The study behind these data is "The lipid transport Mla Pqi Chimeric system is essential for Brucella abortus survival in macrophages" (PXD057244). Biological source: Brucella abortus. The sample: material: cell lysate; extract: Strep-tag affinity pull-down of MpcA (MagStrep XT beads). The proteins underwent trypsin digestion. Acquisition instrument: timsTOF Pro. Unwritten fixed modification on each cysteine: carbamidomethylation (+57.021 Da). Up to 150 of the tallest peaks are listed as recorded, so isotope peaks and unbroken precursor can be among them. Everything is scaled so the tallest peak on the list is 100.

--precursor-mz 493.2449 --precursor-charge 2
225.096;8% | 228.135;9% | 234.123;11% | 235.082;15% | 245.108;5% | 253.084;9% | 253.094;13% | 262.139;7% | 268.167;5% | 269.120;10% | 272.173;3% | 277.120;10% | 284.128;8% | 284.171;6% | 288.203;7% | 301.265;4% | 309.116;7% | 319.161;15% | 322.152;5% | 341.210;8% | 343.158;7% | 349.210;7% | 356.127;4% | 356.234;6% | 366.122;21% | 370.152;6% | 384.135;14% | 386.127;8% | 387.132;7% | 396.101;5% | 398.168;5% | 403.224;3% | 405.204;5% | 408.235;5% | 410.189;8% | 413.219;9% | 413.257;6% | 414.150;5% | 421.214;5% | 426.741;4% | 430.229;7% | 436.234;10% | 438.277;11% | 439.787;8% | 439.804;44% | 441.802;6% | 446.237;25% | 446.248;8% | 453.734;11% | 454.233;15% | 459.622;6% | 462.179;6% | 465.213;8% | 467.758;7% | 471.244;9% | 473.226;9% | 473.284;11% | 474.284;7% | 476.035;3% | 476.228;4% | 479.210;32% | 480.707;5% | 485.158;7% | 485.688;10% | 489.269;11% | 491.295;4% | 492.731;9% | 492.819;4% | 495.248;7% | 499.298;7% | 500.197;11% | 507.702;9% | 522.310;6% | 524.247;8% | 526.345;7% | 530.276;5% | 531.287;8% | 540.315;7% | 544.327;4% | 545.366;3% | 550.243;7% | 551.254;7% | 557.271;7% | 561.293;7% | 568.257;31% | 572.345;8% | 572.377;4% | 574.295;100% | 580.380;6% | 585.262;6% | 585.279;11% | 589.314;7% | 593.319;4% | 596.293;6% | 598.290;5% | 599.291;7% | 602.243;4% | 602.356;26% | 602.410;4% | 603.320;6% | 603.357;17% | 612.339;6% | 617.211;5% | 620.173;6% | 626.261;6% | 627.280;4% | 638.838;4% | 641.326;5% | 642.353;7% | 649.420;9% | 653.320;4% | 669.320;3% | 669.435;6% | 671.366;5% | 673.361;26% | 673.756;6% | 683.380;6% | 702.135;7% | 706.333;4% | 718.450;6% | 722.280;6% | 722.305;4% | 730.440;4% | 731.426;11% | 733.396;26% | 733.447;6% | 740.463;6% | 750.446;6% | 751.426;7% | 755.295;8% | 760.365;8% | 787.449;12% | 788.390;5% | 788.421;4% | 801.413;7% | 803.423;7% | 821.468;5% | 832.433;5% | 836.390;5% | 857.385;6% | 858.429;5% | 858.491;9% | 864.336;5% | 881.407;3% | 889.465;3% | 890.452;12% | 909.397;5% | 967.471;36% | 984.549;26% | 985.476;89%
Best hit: DHMLAVGDK
Assignment confidence: secure
PTMs: none
Formula: C41H68N12O14S
Error: +5.5 ppm
Explained intensity: 23%
Bond coverage: 6 of 8
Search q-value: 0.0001
Protein match: Hydrolase, alpha/beta hydrolase fold family (BruAb1_1266, Q57CN0)
Species: Brucella abortus
Neutral mass: 984.475 Da
Order not fixed by the main ion series: D1-H2, D8-K9
Ions assigned: {"262.139": "y2", "319.161": "y3", "489.269": "y5", "602.356": "y6", "733.396": "y7", "253.094": "b2", "384.135": "b3", "568.257": "b5", "235.082": "b2-H2O", "366.122": "b3-H2O", "479.210": "b4-H2O", "550.243": "b5-H2O", "706.333": "b7-H2O", "225.096": "a2", "985.476": "precursor", "603.357": "y6 isotope"}